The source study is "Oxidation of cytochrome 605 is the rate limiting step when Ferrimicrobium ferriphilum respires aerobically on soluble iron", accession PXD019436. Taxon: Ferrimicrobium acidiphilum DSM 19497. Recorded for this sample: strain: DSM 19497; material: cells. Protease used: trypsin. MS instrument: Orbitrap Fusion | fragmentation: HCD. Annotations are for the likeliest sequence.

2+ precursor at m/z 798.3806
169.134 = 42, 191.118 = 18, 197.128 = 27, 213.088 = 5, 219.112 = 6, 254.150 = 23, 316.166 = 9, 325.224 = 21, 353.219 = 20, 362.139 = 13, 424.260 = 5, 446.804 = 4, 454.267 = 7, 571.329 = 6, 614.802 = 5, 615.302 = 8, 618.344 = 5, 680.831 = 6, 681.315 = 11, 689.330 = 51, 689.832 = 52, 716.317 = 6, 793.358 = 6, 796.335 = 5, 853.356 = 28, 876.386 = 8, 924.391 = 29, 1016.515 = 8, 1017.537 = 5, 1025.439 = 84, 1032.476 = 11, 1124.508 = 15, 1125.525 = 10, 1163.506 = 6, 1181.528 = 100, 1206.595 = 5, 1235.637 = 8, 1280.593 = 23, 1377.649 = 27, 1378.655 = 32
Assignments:
169.134: int. PV-CO
191.118: a(2)
197.128: int. PV
213.088: int. PD
219.112: b(2)
254.150: int. PVG
316.166: b(3)
353.219: int. PVGV
362.139: y(3)
454.267: int. PVGVT
571.329: b(6)
689.330: y(13)²⁺
689.832: y(13)²⁺ 13C
796.335: y(6)
853.356: y(7)
924.391: y(8)
1025.439: y(9)
1124.508: y(10)
1163.506: y(11)-H2O
1181.528: y(11)
1280.593: y(12)
1377.649: y(13)
1378.655: y(13) 13C
Putative peptide: AFPVGVTAGDRYPDM, 0.99
Chemical formula: C71H106N18O22S; Theoretical neutral mass: 1594.7450 Da; Intensity explained: 83%; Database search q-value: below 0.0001; Specificity: one end was not made by the enzyme